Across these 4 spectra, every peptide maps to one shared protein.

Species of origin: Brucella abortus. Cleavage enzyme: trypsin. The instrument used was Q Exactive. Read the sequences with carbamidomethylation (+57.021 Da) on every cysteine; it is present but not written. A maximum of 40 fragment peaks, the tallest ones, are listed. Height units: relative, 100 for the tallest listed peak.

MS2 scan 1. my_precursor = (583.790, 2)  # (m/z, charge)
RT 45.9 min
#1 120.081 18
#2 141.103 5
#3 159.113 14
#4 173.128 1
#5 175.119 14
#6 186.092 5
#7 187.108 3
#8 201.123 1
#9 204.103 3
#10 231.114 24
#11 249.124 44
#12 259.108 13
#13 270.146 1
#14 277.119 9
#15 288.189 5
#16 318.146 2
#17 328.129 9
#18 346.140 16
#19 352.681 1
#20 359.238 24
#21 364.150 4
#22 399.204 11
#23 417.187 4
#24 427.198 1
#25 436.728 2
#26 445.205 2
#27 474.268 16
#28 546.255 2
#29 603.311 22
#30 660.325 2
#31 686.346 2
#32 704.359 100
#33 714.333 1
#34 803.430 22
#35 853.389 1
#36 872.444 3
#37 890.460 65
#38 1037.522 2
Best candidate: EFSVTEDALR (confidence 99%)
Matched peaks:
#1 120.081 18 = imm(F)
#2 141.103 5 = ?
#3 159.113 14 = SV-CO internal
#4 173.128 1 = VT-CO internal
#5 175.119 14 = y1
#6 186.092 5 = ?
#7 187.108 3 = SV internal
#8 201.123 1 = VT internal
#9 204.103 3 = ?
#10 231.114 24 = ?
#11 249.124 44 = a2
#12 259.108 13 = b2-H2O
#13 270.146 1 = ?
#14 277.119 9 = b2
#15 288.189 5 = ?
#16 318.146 2 = ?
#17 328.129 9 = ?
#18 346.140 16 = b3-H2O
#19 352.681 1 = y6(2+)
#20 359.238 24 = y3
#21 364.150 4 = b3
#22 399.204 11 = ?
#23 417.187 4 = ?
#24 427.198 1 = ?
#25 436.728 2 = y8-H2O(2+)
#26 445.205 2 = b4-H2O
#27 474.268 16 = y4
#28 546.255 2 = b5-H2O
#29 603.311 22 = y5
#30 660.325 2 = ?
#31 686.346 2 = y6-H2O
#32 704.359 100 = y6
#33 714.333 1 = ?
#34 803.430 22 = y7
#35 853.389 1 = ?
#36 872.444 3 = y8-H2O
#37 890.460 65 = y8
#38 1037.522 2 = y9

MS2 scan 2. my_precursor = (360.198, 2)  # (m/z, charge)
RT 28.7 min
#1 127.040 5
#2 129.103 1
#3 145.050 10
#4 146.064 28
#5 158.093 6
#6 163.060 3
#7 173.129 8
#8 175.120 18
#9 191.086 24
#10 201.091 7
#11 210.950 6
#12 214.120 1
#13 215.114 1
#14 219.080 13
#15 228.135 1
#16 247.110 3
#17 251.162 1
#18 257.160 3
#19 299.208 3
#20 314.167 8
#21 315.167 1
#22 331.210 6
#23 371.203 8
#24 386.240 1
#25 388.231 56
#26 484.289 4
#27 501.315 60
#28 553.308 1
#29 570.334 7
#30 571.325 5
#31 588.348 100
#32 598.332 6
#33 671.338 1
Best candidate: MSLGGVR (confidence 99%)
Matched peaks:
#1 127.040 5 = ?
#2 129.103 1 = ?
#3 145.050 10 = ?
#4 146.064 28 = ?
#5 158.093 6 = y1-NH3
#6 163.060 3 = ?
#7 173.129 8 = ?
#8 175.120 18 = y1
#9 191.086 24 = a2
#10 201.091 7 = ?
#11 210.950 6 = ?
#12 214.120 1 = GGV internal
#13 215.114 1 = ?
#14 219.080 13 = b2
#15 228.135 1 = LGG internal
#16 247.110 3 = ?
#17 251.162 1 = y5(2+)
#18 257.160 3 = y2-NH3
#19 299.208 3 = ?
#20 314.167 8 = ?
#21 315.167 1 = SLGG internal
#22 331.210 6 = y3
#23 371.203 8 = y4-NH3
#24 386.240 1 = ?
#25 388.231 56 = y4
#26 484.289 4 = y5-NH3
#27 501.315 60 = y5
#28 553.308 1 = ?
#29 570.334 7 = y6-H2O
#30 571.325 5 = y6-NH3
#31 588.348 100 = y6
#32 598.332 6 = ?
#33 671.338 1 = ?

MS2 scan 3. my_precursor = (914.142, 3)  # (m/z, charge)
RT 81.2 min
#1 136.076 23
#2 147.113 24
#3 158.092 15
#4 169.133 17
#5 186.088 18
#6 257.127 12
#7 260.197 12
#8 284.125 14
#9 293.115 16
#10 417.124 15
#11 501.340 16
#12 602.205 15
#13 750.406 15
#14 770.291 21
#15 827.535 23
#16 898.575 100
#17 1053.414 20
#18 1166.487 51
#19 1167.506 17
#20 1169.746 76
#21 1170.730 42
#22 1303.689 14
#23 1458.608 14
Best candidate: NAADDDPAPDAIYEIGTIANVLQLLK (confidence 99%)
Matched peaks:
#1 136.076 23 = imm(Y)
#2 147.113 24 = y1
#3 158.092 15 = a2
#4 169.133 17 = ?
#5 186.088 18 = b2
#6 257.127 12 = b3
#7 260.197 12 = y2
#8 284.125 14 = DPA internal
#9 293.115 16 = YE internal
#10 417.124 15 = ADDD internal
#11 501.340 16 = y4
#12 602.205 15 = b6
#13 750.406 15 = ?
#14 770.291 21 = b8
#15 827.535 23 = y7
#16 898.575 100 = y8
#17 1053.414 20 = b11
#18 1166.487 51 = b12
#19 1167.506 17 = ?
#20 1169.746 76 = ?
#21 1170.730 42 = ?
#22 1303.689 14 = ?
#23 1458.608 14 = b14

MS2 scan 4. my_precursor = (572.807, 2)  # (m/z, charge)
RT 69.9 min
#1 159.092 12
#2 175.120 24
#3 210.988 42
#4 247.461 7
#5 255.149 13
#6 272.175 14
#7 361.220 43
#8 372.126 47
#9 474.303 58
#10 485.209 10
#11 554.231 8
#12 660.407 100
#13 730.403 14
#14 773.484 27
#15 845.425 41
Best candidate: [-17.0265]-QEMLSVLSVR (confidence 99%)
Matched peaks:
#1 159.092 12 = ?
#2 175.120 24 = y1
#3 210.988 42 = ?
#4 247.461 7 = ?
#5 255.149 13 = ?
#6 272.175 14 = ?
#7 361.220 43 = y3
#8 372.126 47 = b3
#9 474.303 58 = y4
#10 485.209 10 = b4
#11 554.231 8 = b5-H2O
#12 660.407 100 = y6
#13 730.403 14 = ?
#14 773.484 27 = y7
#15 845.425 41 = ?

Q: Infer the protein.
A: Lon protease (lon, P0C113).

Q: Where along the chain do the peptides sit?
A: NAADDDPAPDAIYEIGTIANVLQLLK (68-93), QEMLSVLSVR (192-201), MSLGGVR (391-397), EFSVTEDALR (531-540).

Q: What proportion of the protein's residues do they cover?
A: The protein has 812 residues and they cover 53 of them (7%).